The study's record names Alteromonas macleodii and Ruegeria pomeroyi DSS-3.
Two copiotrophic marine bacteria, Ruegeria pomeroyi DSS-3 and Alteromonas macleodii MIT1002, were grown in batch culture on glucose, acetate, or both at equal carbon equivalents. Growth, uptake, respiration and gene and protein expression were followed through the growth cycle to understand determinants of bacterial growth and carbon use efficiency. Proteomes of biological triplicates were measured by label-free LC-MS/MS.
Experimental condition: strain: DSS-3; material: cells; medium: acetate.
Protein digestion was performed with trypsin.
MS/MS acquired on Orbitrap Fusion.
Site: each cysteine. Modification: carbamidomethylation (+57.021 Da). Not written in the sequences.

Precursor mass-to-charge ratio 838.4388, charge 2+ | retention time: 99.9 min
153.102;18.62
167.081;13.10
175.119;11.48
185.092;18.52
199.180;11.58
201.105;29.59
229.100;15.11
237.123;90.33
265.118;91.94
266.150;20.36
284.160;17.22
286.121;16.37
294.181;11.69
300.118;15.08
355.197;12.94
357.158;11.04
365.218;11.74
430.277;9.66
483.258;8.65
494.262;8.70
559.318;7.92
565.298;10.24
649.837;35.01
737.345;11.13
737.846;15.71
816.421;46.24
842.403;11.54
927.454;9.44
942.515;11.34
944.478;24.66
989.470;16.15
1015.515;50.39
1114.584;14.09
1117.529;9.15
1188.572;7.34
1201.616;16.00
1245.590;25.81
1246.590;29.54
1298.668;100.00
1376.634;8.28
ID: TYIPSVAQGAEEALAR
P(correct): 99%
Modifications: none
Calculated mass: 1674.8577 Da
Explained intensity: 69%
Cleavages seen: 10 of 15
Protein: Elongation factor G (SPO3533, Q5LMN0)
Location: 509-524
Observed mass: 1674.863 Da
Residues whose order the peaks leave open: T1-Y2, G9-E11, A13-A15
Ions assigned: 1298.668 [y13], 265.118 [b2], 237.123 [a2], 1015.515 [y10], 816.421 [y8], 649.837 [y13 2+], 1246.590 [b12], 944.478 [y9], 266.150 [internal PSV-H2O], 185.092 [internal PS], 284.160 [internal PSV], 1201.616 [y12], 1114.584 [y11], 167.081 [internal PS-H2O], 355.197 [internal PSVA], 175.119 [y1], 430.277 [y4], 927.454 [y9-NH3], 483.258 [internal PSVAQ], 559.318 [y5]
Probable second peptide in the scan: SDPMGAQFNYAEAFK [z=2] - 294.181 [y2], 300.118 [b3], 365.218 [y3], 494.262 [y4], 565.298 [y5], 842.403 [y7], 989.470 [y8], 1117.529 [y9], 1188.572 [y10], 1245.590 [y11], 1376.634 [y12]